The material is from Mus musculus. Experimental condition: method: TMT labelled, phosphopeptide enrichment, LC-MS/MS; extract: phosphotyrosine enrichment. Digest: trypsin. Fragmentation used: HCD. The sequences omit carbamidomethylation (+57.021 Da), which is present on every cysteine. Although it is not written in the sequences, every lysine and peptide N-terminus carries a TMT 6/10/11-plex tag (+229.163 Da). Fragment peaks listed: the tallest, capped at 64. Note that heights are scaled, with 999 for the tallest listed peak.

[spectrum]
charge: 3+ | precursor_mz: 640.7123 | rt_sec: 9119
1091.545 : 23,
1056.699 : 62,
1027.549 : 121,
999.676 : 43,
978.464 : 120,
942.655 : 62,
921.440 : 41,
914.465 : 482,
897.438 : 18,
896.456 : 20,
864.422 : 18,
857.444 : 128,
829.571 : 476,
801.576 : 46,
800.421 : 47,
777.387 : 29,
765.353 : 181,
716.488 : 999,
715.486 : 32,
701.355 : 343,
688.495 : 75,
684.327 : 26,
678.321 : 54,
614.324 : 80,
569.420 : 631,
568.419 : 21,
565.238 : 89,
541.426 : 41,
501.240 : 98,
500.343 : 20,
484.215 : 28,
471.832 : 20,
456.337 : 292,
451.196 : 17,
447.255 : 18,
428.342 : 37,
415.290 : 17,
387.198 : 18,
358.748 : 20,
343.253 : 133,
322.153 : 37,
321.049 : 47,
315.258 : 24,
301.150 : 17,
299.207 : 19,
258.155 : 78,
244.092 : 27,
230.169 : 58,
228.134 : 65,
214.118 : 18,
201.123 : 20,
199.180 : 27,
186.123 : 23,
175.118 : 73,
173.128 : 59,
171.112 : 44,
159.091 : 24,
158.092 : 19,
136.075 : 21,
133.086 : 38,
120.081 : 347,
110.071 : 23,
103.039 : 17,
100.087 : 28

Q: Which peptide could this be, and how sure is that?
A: LIIFILGGVSLNEM(ox)R
Estimated confidence: 0.99

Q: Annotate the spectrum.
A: {"b_4": 716.488, "b_3": 569.420, "y_9-CH4SO": 914.465, "b_5": 829.571, "imm(F)": 120.081, "y_6-CH4SO": 701.355, "b_2": 456.337, "y_6": 765.353, "b_1": 343.253, "y_8-CH4SO": 857.444, "y_10-CH4SO": 1027.549, "y_9": 978.464, "y_4-CH4SO": 501.240, "y_4": 565.238, "y_5-CH4SO": 614.324, "y_2-CH4SO": 258.155, "a_4": 688.495, "y_1": 175.118, "internal LN": 228.134, "b_8": 1056.699, "b_6": 942.655, "internal SL-CO": 173.128, "whole tag": 230.169, "y_5": 678.321, "y_7-CH4SO": 800.421, "a_5": 801.576, "internal LG": 171.112, "b_7": 999.676, "a_3": 541.426, "y_8": 921.440, "y_2": 322.153, "a_2": 428.342, "internal NE": 244.092, "a_1": 315.258, "y_10": 1091.545, "internal SL": 201.123, "y_1-NH3": 158.092, "y_3-CH4SO": 387.198, "internal GGV": 214.118, "y_7": 864.422, "y_3": 451.196, "internal GGVS": 301.150}